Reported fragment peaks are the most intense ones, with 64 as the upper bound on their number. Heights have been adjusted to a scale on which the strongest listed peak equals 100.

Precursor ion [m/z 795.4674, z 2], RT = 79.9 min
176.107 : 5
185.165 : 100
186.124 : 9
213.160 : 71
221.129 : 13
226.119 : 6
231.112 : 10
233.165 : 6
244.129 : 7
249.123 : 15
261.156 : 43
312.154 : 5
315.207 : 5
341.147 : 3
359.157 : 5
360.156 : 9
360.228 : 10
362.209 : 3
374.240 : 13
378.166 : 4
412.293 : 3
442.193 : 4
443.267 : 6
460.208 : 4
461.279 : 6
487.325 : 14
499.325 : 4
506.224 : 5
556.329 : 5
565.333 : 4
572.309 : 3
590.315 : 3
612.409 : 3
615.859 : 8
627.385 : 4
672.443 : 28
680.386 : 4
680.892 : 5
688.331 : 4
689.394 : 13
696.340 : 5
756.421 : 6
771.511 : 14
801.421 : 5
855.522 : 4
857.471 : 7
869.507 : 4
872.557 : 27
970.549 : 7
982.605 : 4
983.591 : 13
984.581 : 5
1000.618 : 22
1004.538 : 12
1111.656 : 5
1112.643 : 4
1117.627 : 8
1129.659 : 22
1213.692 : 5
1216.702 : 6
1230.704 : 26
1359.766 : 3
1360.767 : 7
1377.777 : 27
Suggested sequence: VIFTEQTVK[Carbamidomethyl]LINK - fairly high
Mods: carbamidomethylation on K9
Formula: C73H124N18O21
Theoretical neutral mass: 1588.9188 Da
Error: +0.9 ppm
Intensity explained: 84%
Cleavages seen: 10 of 12
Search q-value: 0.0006
Measured neutral mass: 1588.920 Da
Matched peaks:
185.165 → a2
213.160 → b2
221.129 → internal FT-CO
231.112 → internal FT-H2O
244.129 → y2-NH3
249.123 → internal FT
261.156 → y2
341.147 → internal TEQ-H2O
359.157 → internal TEQ
360.156 → internal FTE-H2O
360.228 → b3
362.209 → internal IFT
374.240 → y3
378.166 → internal FTE
412.293 → internal K[Carbamidomethyl]LI
443.267 → b4-H2O
460.208 → internal TEQT
461.279 → b4
487.325 → y4
499.325 → internal TVK[Carbamidomethyl]L
506.224 → internal FTEQ
556.329 → y9-H2O²⁺
565.333 → y9²⁺
572.309 → b5-H2O
590.315 → b5
615.859 → y10²⁺
672.443 → y5
680.386 → y11-H2O²⁺
680.892 → y11-H2O²⁺ iso1
689.394 → y11²⁺
771.511 → y6
801.421 → b7-H2O
855.522 → y7-NH3
872.557 → y7
982.605 → y8-H2O
983.591 → y8-NH3
1000.618 → y8
1111.656 → y9-H2O
1112.643 → y9-NH3
1129.659 → y9
1213.692 → y10-NH3
1216.702 → b10
1230.704 → y10
1359.766 → y11-H2O
1377.777 → y11

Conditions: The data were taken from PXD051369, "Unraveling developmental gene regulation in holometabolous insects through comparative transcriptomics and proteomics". The origin of the sample is Bombyx mori. Recorded for this sample: material: whole animal; time: egg, freshly laid (white); stage: egg. The digestion used trypsin. The instrument was Orbitrap Exploris 480, and the fragmentation method was HCD.